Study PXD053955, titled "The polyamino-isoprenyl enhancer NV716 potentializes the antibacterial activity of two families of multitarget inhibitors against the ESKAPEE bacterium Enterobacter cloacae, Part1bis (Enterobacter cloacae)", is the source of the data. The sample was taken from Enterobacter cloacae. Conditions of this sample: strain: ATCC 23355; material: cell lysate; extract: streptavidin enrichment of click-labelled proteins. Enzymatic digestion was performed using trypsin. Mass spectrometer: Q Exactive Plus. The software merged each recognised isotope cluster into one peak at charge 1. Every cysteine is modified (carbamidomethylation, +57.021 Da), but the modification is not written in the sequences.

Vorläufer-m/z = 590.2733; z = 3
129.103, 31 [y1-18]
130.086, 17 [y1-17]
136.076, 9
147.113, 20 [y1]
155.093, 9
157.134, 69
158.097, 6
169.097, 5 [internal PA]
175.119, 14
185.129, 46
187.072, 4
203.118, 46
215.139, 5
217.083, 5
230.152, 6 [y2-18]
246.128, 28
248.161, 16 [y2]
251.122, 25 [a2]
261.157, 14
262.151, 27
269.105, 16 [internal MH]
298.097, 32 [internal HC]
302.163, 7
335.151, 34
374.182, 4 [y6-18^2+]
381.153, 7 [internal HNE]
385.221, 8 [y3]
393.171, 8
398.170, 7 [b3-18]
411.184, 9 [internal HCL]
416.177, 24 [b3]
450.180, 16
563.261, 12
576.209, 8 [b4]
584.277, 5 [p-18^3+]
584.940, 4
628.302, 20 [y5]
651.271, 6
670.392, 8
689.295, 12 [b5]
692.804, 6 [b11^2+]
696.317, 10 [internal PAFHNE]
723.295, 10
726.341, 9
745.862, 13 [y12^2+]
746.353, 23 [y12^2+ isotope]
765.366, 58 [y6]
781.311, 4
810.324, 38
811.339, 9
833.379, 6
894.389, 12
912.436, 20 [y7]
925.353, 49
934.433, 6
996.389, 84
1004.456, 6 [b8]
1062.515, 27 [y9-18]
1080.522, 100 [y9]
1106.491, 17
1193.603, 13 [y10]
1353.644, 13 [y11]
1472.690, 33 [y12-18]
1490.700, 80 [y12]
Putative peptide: FMHCLPAFHNEHTK
Match confidence: 0.99
Molecular formula: C79H113N23O20S2 | Monoisotopic mass: 1767.7974 Da | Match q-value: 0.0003 | Observed mass: 1767.798 Da